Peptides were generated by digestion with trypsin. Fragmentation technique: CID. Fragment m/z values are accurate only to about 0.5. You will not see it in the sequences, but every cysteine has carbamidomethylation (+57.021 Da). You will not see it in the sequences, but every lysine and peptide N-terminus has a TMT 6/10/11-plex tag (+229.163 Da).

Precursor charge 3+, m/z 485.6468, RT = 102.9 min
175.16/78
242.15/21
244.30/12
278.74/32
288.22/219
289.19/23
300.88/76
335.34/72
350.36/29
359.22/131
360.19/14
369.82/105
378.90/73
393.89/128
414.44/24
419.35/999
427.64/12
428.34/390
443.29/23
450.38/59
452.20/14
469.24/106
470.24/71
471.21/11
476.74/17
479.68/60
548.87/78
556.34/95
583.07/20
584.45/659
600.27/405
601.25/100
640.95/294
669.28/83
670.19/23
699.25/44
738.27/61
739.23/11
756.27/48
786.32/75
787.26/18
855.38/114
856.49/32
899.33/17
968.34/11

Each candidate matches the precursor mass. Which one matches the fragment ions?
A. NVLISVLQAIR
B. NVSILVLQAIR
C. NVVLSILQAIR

Answer: A, NVLISVLQAIR.

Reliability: 0.99
Annotation: 175.16 (y1), 288.22 (y2), 300.88 (y5++), 350.36 (y6++), 359.22 (y3), 360.19 (y3 13C), 369.82 (b5-H2O++), 378.90 (b5++), 393.89 (y7++), 419.35 (b6-H2O++), 428.34 (b6++), 443.29 (b2), 450.38 (y8++), 469.24 (y4-H2O), 479.68 (precursor-H2O+++), 548.87 (b8++), 556.34 (b3 or y10++), 584.45 (b9++), 600.27 (y5), 601.25 (y5 13C), 640.95 (b10++), 669.28 (b4), 670.19 (b4 13C), 699.25 (y6), 738.27 (b5-H2O), 739.23 (b5-H2O 13C), 756.27 (b5), 786.32 (y7), 787.26 (y7 13C), 855.38 (b6), 856.49 (b6 13C)